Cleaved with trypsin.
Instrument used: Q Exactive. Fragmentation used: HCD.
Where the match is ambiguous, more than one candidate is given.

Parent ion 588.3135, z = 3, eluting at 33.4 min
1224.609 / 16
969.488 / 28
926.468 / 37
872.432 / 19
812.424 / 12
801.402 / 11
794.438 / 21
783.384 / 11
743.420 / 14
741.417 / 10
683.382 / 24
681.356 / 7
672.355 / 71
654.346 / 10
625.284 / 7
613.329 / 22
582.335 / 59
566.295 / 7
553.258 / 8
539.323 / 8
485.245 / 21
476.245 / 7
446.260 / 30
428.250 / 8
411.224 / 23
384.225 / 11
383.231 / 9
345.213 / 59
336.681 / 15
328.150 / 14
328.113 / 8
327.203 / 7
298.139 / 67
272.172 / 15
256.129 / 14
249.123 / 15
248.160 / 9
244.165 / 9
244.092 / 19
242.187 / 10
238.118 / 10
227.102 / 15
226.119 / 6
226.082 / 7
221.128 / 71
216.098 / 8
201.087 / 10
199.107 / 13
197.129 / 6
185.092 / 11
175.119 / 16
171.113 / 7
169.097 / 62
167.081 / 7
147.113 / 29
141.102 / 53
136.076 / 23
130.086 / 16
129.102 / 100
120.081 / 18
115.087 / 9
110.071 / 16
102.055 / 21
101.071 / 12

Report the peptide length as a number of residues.
Residue count: 17.

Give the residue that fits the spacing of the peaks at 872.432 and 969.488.
The gap comes to 97.056. The residue that fits is proline (P), residue mass 97.053.

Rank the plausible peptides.
PAEIKPSAPAEPETPTK
Estimated probability: 99%

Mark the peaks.
y1 (147.11) | y2 (248.16) | y3 (345.21) | y4 (446.26) | y6 (672.36) | y6++ (336.68) | y7 (801.40) | y8 (872.43) | y9 (969.49) | y9++ (485.25) | y12 (1224.61) | b2 (169.10) | b3 (298.14) | b4 (411.22) | b5 (539.32) | b8 (794.44) | y1-H2O (129.10) | y1-NH3 (130.09) | y3-H2O (327.20) | y4-H2O (428.25) | y6-H2O (654.35) | y7-H2O (783.38) | y9-H2O++ (476.25) | a2 (141.10) | a4 (383.23) | int. PS-H2O (167.08) | int. TP-CO (171.11) | int. PS (185.09) | int. TP (199.11) | int. AE (201.09) | int. EP (227.10) | int. PSA-H2O (238.12) | int. IK (242.19) | int. PSA (256.13) | int. PET (328.15) | int. KPSA (384.23) | int. PSAPAE (553.26) | int. PAEPET (625.28) | imm. E (102.06)